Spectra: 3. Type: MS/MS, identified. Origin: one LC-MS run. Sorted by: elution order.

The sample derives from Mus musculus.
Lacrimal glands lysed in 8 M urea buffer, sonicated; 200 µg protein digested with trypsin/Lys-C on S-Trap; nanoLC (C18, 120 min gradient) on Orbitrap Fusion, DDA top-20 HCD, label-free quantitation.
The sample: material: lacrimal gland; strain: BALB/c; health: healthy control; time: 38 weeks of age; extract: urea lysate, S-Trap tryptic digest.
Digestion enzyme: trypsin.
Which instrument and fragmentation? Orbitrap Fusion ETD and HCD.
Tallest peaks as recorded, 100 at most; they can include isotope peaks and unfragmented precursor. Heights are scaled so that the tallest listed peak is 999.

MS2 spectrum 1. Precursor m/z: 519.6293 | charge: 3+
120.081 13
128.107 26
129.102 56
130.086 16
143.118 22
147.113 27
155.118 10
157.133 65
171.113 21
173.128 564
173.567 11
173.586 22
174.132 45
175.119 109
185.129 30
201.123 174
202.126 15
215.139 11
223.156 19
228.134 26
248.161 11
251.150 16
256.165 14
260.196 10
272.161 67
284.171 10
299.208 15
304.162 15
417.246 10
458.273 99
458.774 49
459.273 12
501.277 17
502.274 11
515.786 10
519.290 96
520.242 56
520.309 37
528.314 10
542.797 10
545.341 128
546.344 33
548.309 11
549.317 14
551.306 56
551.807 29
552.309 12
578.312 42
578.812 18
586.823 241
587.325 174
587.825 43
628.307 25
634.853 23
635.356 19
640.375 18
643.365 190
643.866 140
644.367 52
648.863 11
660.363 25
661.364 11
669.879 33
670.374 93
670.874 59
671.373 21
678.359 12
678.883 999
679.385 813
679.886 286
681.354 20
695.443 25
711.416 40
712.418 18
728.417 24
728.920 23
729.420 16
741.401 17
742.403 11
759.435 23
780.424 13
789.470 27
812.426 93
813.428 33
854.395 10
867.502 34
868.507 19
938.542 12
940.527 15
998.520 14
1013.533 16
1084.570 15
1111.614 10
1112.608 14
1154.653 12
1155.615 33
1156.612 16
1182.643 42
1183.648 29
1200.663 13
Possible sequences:
1. TVAIAADRVDKIER | 99%
Formula: C66H117N21O22; Precursor error: -1.4 ppm; Explained intensity: 82%; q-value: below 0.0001; Measured neutral mass: 1555.866 Da; Residues whose order the peaks leave open: none
Fragment annotation: internal-VA-CO = 143.118, internal-AI-CO = 157.133, internal-VA = 171.113, a2 = 173.128, a2 isotope = 174.132, y1 = 175.119, internal-AI = 185.129, b2 = 201.123, b2 isotope = 202.126, internal-AIA = 256.165, b3 = 272.161, y2 = 304.162, y3 = 417.246, y7++ = 458.273, y7++ isotope = 458.774, y7++ 2nd isotope = 459.273, y8++ = 515.786, y4-NH3 = 528.314, y9-NH3++ = 542.797, y4 = 545.341, y4 isotope = 546.344, y9++ = 551.306, y9++ isotope = 551.807, y9++ 2nd isotope = 552.309, y10-NH3++ = 578.312, y10-NH3++ isotope = 578.812, y10++ = 586.823, y10++ isotope = 587.325, y10++ 2nd isotope = 587.825, y11-NH3++ = 634.853, y11-NH3++ isotope = 635.356, y11++ = 643.365, y11++ isotope = 643.866, y11++ 2nd isotope = 644.367, y5 = 660.363, y5 isotope = 661.364, y12-H2O++ = 669.879, y12-NH3++ = 670.374, y12-NH3++ isotope = 670.874, y12-NH3++ 2nd isotope = 671.373, y12++ = 678.883, y12++ isotope = 679.385, y12++ 2nd isotope = 679.886, y13++ = 728.417, y13++ isotope = 728.920, y13++ 2nd isotope = 729.420, y6 = 759.435, y8-NH3 = 1013.533, y9-NH3 = 1084.570, y10-NH3 = 1155.615, y10-NH3 isotope = 1156.612

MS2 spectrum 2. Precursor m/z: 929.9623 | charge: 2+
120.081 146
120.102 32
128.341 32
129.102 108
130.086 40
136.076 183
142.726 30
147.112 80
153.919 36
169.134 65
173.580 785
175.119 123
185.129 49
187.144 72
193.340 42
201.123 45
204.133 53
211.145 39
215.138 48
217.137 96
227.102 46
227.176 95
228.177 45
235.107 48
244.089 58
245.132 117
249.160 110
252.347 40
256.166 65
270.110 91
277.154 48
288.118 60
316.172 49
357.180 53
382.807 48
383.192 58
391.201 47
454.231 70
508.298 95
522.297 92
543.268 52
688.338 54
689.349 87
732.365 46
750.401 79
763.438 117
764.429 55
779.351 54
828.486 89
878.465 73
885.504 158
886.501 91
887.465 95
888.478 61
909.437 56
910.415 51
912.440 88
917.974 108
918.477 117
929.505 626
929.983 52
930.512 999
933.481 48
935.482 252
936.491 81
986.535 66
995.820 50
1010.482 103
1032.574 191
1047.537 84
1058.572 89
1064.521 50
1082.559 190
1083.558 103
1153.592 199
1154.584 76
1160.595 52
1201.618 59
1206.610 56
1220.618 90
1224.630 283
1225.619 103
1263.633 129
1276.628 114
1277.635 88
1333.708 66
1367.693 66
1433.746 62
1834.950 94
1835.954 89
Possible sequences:
1. LYNTC[Methylthio]SVFGPDGSLLVK | 90%
Formula: C83H131N19O25S2; Precursor error: +5.1 ppm; Explained intensity: 14%; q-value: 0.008; Measured neutral mass: 1857.910 Da; Residues whose order the peaks leave open: L1-Y2, C5-V7, P10-V16
Fragment annotation: immonium F = 120.081, y1-H2O = 129.102, y1-NH3 = 130.086, immonium Y = 136.076, y1 = 147.112, a2 = 249.160, b2 = 277.154, b3 = 391.201, y8 = 828.486, y9 = 885.504, y9 isotope = 886.501, y10 = 1032.574, y13 = 1367.693

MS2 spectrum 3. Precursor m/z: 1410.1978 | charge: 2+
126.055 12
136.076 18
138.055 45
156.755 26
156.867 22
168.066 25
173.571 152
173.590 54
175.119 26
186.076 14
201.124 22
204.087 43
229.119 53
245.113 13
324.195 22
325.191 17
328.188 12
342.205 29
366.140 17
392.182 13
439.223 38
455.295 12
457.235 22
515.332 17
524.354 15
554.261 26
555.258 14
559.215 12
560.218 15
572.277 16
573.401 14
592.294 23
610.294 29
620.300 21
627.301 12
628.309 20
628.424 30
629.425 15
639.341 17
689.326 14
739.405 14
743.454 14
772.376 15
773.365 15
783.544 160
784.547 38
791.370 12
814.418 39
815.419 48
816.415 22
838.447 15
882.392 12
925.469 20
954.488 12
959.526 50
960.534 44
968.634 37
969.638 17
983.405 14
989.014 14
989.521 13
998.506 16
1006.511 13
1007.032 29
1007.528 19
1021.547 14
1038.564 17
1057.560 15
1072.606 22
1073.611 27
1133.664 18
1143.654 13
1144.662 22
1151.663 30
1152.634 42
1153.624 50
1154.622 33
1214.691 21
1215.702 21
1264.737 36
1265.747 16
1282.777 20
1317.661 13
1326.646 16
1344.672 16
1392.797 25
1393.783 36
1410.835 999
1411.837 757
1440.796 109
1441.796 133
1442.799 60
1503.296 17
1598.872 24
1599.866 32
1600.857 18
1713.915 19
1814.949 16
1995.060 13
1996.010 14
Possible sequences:
1. EVLDYSTPTTNGTPEAALSEDINLIR | 99%
Formula: C121H195N31O46; Precursor error: -2.2 ppm; Explained intensity: 22%; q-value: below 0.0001; Measured neutral mass: 2818.381 Da; Residues whose order the peaks leave open: E1-V2, S6-T7, P8-N11, G12-T13, P14-E15, S19-E20, N23-I25
Fragment annotation: immonium Y = 136.076, y1 = 175.119, a2 = 201.124, b2 = 229.119, b3-H2O = 324.195, internal-VLD = 328.188, b3 = 342.205, b4-H2O = 439.223, b4 = 457.235, y4 = 515.332, internal-PTTNGT = 572.277, b5 = 620.300, y5 = 628.424, y5 isotope = 629.425, b6-H2O = 689.326, y6 = 743.454, y8 = 959.526, y8 isotope = 960.534, y19++ = 1006.511, y9 = 1072.606, y9 isotope = 1073.611, y10 = 1143.654, y11 = 1214.691, y11 isotope = 1215.702, y13 = 1440.796, y13 isotope = 1441.796, y13 2nd isotope = 1442.799, y15 = 1598.872, y15 isotope = 1599.866, y15 2nd isotope = 1600.857, y19-NH3 = 1995.060